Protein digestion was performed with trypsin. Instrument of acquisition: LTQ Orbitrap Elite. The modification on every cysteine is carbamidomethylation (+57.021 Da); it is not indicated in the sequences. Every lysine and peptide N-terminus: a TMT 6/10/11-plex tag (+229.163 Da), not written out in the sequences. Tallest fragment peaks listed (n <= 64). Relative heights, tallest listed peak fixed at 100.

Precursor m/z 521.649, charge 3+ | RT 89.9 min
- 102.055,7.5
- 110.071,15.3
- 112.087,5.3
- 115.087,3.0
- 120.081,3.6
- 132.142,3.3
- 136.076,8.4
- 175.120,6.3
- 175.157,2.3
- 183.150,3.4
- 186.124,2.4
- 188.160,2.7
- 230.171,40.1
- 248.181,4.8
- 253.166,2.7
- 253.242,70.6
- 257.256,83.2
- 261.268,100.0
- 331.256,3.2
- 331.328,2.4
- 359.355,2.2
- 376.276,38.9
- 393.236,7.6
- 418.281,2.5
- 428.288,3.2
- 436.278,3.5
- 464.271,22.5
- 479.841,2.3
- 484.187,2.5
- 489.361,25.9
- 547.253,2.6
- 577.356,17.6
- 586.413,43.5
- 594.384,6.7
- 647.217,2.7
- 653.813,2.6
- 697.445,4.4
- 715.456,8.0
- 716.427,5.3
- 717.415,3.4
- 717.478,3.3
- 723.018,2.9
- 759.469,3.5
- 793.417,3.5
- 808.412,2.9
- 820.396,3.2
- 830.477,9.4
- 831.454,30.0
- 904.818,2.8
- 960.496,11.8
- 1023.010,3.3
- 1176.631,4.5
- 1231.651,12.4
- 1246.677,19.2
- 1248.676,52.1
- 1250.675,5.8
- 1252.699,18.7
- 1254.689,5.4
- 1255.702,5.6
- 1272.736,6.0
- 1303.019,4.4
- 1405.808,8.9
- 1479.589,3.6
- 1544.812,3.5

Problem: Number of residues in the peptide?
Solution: The peptide is 9 residues long.

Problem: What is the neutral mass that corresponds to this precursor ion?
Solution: Multiplying (m/z − 1.00728) by 3 gives a neutral mass of 1561.925 Da.

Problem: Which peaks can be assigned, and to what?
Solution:
- y3+, 586.413
- cleaved tag, 230.171
- y1+, 376.276
- b5-NH3+, 831.454
- y2+, 489.361
- b2+, 464.271
- b3+, 577.356
- b6-NH3+, 960.496
- y5+, 830.477
- imm(Y), 136.076
- y4+, 715.456
- b1+, 393.236
- imm(E), 102.055
- b4-NH3+, 716.427
- imm(R-NH3), 112.087
- y4-H2O+, 697.445
- a2+, 436.278

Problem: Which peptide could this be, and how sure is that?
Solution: {"YALRDEPLK": 0.99}

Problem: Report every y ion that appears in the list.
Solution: y1, y2, y3, y4 and y5.

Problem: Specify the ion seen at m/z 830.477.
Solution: m/z 830.477 corresponds to y5+, i.e. the last 5 residues (DEPLK), charge 1+.